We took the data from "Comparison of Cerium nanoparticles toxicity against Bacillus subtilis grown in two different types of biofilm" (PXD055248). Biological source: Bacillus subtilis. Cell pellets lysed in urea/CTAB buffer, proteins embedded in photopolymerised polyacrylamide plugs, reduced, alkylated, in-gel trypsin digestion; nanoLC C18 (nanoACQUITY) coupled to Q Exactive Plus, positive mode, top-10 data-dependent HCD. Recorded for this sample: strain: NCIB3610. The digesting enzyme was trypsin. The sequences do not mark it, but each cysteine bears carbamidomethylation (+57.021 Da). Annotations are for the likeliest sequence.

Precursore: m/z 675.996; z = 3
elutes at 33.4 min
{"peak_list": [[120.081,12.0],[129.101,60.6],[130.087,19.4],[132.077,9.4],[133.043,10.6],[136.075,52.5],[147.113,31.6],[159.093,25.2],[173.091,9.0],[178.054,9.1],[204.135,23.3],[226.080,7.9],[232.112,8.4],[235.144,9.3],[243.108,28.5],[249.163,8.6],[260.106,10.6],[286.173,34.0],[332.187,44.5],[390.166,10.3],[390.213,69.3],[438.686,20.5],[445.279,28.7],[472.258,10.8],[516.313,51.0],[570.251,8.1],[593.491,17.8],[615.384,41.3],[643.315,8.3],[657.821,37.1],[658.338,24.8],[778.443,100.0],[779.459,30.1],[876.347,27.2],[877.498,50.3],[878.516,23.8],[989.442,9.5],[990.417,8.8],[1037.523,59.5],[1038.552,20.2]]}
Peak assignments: [(778.443, "y7"), (129.101, "y1-H2O"), (136.075, "imm. Y"), (516.313, "y5"), (877.498, "y8"), (332.187, "y3"), (615.384, "y6"), (147.113, "y1"), (445.279, "y4"), (243.108, "b2"), (876.347, "b7"), (438.686, "b7++"), (130.087, "y1-NH3"), (133.043, "imm. C(cam)"), (260.106, "int(CV)"), (989.442, "b8"), (232.112, "int(CV-CO)"), (226.080, "b2-NH3")]
Top candidate: NQKDQDM[+15.9949]ICVYVAIGQK
Confidence: confident
Monoisotopic mass: 2024.9659 Da
Intensity explained: 56%
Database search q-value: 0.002
Protein: ATP synthase subunit alpha (atpA, P37808)
Position in protein: 185-201
Measured neutral mass: 2024.966 Da
Specificity: one end was not made by the enzyme
Order taken from the database: N1-Q2, K3-M7, G15-Q16